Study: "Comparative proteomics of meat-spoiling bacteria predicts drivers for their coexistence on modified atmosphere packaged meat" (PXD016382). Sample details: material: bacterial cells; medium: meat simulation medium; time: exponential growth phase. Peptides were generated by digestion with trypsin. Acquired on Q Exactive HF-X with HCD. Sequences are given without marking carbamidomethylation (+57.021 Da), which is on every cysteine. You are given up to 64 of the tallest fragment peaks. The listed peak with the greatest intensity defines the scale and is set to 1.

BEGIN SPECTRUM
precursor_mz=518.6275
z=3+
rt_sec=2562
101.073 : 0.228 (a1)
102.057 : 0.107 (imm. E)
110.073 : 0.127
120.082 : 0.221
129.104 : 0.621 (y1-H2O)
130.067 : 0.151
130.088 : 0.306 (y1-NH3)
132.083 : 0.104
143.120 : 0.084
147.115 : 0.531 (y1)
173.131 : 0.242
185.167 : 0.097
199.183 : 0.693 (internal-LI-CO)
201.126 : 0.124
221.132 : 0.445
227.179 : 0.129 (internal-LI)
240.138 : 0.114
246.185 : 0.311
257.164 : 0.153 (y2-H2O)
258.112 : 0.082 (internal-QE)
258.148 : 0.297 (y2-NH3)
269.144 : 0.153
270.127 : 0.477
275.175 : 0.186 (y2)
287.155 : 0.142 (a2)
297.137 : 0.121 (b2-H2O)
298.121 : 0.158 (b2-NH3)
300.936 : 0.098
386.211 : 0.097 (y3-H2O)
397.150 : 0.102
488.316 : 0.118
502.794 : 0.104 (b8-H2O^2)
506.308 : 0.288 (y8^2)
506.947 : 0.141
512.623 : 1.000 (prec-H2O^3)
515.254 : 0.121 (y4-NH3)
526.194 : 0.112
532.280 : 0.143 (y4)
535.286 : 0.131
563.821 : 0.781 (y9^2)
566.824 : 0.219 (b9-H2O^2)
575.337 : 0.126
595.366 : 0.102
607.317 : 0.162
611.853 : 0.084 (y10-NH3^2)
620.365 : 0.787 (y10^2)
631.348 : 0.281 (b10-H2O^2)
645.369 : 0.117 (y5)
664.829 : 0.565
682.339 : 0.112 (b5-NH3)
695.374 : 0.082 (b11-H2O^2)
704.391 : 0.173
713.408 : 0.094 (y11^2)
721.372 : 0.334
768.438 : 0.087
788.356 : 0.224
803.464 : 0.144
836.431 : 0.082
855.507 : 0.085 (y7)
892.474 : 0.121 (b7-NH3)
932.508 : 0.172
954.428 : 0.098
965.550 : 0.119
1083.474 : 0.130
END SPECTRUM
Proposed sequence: QWIDRPLIQEQK (confident, 99%)
PTMs: none; Chemical formula: C70H112N20O20; Calculated mass: 1552.8362 Da; Intensity explained: 58%; Bonds covered: 9 of 11; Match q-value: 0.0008; Protein: DNA mismatch repair protein MutS (mutS, A0AAW9K4J7); Protein positions: 299-310; Taxon: Carnobacterium maltaromaticum; Measured neutral mass: 1552.861 Da; Stretches of unproven order: P6-L7, Q9-E10